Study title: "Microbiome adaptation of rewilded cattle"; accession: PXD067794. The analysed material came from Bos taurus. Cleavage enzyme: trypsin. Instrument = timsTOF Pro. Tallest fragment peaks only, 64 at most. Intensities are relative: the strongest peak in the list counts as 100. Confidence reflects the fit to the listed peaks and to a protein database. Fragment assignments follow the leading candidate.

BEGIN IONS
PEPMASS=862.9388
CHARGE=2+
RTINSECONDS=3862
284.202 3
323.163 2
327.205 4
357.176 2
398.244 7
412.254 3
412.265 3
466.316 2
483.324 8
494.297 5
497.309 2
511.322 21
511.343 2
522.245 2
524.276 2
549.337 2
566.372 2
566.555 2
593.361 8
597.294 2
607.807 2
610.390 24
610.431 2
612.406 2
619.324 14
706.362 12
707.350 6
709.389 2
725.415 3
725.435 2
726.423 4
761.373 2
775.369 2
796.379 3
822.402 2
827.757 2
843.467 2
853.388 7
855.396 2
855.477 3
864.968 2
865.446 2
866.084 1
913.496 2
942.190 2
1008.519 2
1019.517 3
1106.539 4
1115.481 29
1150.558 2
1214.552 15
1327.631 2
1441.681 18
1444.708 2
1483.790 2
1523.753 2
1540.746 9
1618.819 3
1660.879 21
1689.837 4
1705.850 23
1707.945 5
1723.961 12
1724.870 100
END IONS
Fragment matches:
1724.870 → parent
1115.481 → y9
610.390 → b6
511.322 → b5
1441.681 → y12
1214.552 → y10
619.324 → y5
706.362 → y6
1540.746 → y13
593.361 → b6-NH3
398.244 → b4
853.388 → y7
494.297 → b5-NH3
1106.539 → b10
725.415 → b7
1019.517 → b9
1327.631 → y11
1150.558 → y10-CH4SO
Rank 1: ALVNLVDFM[+15.9949]SPSIM[+15.9949]R, secure
Elemental formula: C75H125N19O23S2; Explained intensity: 63%; Bonds covered: 9 of 14; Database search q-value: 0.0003; Precursor neutral mass: 1723.863 Da; Order not shown by the fragments: A1-L2, P11-R15